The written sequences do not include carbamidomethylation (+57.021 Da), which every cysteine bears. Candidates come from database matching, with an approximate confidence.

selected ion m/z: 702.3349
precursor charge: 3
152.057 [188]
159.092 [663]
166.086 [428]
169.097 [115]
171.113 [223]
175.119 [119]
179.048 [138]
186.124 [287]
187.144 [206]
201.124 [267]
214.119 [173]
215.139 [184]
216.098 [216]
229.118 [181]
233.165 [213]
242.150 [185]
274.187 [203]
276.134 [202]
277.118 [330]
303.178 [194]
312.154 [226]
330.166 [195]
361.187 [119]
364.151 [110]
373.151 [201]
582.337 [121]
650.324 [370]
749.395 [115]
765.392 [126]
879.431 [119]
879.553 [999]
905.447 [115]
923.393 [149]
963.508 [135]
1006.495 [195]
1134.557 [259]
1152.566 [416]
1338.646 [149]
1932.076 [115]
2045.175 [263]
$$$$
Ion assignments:
159.092  imm(W)
166.086  y1
171.113  b2
276.134  y2-H2O
277.118  y2-NH3
364.151  y3-NH3
373.151  WAD internal
765.392  b7
905.447  b9-H2O
1006.495  b10-H2O
1134.557  b11-H2O
1152.566  b11
1338.646  b12
Assignment: AVTLHDQGTTQWADLSSQF (good, 90%)
PTMs: none; Elemental formula: C92H137N25O32; Source protein: Ubiquitin-like modifier-activating enzyme 1 (Uba1, Q02053); Organism: Mus musculus; Measured neutral mass: 2103.983 Da

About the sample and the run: The biological material was derived from Mus musculus. Experimental condition: strain: NOD; material: pancreatic islets. Protein digestion was performed with trypsin. Instrument of acquisition: timsTOF. Multiply charged fragments may be listed at their singly charged m/z, since the data were charge-deconvoluted.